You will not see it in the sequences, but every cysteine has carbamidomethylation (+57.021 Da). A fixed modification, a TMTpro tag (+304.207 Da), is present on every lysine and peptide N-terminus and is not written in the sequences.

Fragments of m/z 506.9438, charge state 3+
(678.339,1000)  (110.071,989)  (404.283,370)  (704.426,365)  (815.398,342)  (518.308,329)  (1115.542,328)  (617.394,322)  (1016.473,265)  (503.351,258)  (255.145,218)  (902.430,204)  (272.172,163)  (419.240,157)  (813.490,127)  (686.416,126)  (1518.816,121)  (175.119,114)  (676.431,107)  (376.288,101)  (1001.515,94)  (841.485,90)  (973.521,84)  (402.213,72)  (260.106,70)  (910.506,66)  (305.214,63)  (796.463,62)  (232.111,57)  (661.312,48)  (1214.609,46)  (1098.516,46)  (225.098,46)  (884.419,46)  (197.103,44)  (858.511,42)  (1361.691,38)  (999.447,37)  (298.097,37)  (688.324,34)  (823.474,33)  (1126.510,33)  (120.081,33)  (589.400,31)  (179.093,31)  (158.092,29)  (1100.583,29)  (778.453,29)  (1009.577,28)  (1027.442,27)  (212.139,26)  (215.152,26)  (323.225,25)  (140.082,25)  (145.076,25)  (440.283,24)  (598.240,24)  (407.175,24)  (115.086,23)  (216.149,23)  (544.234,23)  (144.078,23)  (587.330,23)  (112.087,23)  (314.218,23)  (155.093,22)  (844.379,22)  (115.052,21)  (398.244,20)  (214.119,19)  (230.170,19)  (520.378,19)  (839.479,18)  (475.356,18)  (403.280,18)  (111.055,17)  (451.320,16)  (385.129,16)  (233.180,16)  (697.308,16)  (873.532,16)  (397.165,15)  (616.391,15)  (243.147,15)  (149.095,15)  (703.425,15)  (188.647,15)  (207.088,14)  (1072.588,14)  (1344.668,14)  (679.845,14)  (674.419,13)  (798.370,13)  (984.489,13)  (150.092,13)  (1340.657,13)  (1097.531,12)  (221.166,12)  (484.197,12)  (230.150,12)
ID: VVNSHCVFPR 0.99
Formula: C61[13C]7H108N18[15N]2O17S; Mass error: -0.1 ppm; Share of listed intensity explained: 86%; Backbone bonds with an ion: 9 of 9; Protein: Ras/Rap GTPase-activating protein SynGAP (Syngap1, Q9QUH6); Precursor neutral mass: 1517.810 Da
Explained peaks: y1 175.119, y2 272.172, y3 419.240, y4 518.308, y5 678.339, y6 815.398, y7 902.430, y8 1016.473, y9 1115.542, b1 404.283, b2 503.351, b3 617.394, b4 704.426, b5 841.485, b6 1001.515, b7 1100.583, y1-NH3 158.092, y2-NH3 255.145, y3-NH3 402.213, y5-NH3 661.312, y6-NH3 798.370, y7-H2O 884.419, y8-NH3 999.447, y9-H2O 1097.531, y9-NH3 1098.516, b4-H2O 686.416, b5-H2O 823.474, b6-NH3 984.489, a1 376.288, a2 475.356, a3 589.400, a4 676.431, a5 813.490, a6 973.521, a7 1072.588, p 1518.816, int. SH-CO 197.103, int. SH-H2O 207.088, int. VN 214.119, int. SH 225.098, int. CV-CO 232.111, int. CV 260.106, int. HC 298.097, int. SHC 385.129, int. HCV 397.165, int. CVF 407.175, int. SHCV 484.197, int. HCVF 544.234, immonium H 110.071, immonium R-NH3 112.087, immonium F 120.081, tag ion 305.214

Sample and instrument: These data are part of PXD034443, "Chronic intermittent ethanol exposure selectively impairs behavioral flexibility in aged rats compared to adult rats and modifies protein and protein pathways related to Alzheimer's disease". Biological source: Rattus norvegicus. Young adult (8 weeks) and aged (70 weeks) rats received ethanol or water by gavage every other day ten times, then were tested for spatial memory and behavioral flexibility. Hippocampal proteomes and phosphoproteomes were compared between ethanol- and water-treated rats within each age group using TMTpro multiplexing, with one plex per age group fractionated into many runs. Sample conditions: material: hippocampus; time: aged (70 weeks old at start); tmt mix: ethanol gavage and water gavage rats; fraction: 9. enzyme=trypsin. Which instrument? Q Exactive HF.